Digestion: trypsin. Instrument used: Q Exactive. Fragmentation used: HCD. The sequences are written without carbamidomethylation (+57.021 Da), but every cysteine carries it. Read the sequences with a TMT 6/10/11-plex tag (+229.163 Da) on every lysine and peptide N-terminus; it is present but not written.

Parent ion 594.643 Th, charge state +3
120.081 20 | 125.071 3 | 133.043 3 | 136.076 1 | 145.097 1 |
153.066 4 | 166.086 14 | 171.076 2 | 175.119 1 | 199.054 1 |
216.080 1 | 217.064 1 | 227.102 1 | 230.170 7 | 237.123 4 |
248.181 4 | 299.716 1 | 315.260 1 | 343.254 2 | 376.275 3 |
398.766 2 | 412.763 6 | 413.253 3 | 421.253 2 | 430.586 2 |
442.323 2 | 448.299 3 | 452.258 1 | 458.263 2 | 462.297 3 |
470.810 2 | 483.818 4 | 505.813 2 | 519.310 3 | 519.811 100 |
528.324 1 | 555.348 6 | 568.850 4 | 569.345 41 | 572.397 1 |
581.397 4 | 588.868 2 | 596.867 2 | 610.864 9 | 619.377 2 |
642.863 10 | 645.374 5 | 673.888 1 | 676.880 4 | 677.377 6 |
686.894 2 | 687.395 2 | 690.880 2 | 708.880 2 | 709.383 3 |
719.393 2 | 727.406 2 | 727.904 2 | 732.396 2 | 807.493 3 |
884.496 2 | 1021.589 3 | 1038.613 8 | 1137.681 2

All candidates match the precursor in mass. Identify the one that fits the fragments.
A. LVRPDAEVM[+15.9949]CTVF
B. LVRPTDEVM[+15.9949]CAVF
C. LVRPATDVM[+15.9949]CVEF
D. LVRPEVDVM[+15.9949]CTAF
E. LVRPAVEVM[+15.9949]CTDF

Answer D: LVRPEVDVM[+15.9949]CTAF.

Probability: 0.99
Fragment matches: 519.811 -> b7++, 569.345 -> b8++, 120.081 -> Imm-F, 166.086 -> y1+, 642.863 -> b9++, 1038.613 -> b7+, 230.170 -> intact tag, 412.763 -> b5++, 581.397 -> b3-NH3+, 237.123 -> y2+, 133.043 -> Imm-C(cam), 462.297 -> b6++, 1021.589 -> b7-NH3+, 807.493 -> b5-NH3+, 1137.681 -> b8+, 343.254 -> b1+, 442.323 -> b2+, 299.716 -> b3++, 227.102 -> int(PE), 315.260 -> a1+